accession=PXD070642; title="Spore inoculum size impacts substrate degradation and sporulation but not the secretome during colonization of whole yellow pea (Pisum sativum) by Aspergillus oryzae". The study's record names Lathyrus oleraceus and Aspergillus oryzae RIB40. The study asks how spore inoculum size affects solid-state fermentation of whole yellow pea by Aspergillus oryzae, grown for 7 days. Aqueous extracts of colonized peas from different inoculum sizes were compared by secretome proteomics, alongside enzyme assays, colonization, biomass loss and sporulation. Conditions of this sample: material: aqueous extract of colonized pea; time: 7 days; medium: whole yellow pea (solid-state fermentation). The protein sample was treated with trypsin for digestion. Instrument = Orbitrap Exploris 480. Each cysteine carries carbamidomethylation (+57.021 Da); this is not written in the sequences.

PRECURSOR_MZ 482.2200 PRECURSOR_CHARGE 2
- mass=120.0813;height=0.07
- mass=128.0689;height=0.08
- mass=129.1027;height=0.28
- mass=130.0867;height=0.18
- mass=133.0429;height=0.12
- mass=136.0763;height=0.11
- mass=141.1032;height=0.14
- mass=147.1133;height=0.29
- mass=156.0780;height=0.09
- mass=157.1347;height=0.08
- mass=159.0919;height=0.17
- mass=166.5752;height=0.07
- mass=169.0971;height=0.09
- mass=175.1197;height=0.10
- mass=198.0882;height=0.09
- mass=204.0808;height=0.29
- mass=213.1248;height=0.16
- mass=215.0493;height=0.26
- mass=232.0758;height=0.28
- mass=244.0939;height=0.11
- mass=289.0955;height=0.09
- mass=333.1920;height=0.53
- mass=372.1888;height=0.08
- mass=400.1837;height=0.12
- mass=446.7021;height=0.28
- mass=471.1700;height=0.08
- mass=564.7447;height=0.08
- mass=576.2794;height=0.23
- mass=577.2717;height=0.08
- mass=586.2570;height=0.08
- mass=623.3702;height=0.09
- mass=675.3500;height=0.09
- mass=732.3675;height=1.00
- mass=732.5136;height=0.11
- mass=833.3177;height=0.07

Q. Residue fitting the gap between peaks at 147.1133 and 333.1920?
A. Difference 186.0787, in line with tryptophan (W) (residue mass 186.0793).

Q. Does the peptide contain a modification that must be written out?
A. No, there is none to report.

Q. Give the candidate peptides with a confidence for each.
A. ACGVNEWK
Assignment confidence: 99%
Runners-up: none close

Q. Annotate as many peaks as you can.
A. y1 (147.1133) | y2 (333.1920) | y4 (576.2794) | y5 (675.3500) | y6 (732.3675) | y7 2+ (446.7021) | b2 (232.0758) | b3 (289.0955) | y1-H2O (129.1027) | y1-NH3 (130.0867) | a2 (204.0808) | internal NE (244.0939) | internal GVNE (400.1837) | C(cam) immonium (133.0429) | W immonium (159.0919)

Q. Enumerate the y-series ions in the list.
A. y1, y2, y4, y5, y6 and y7.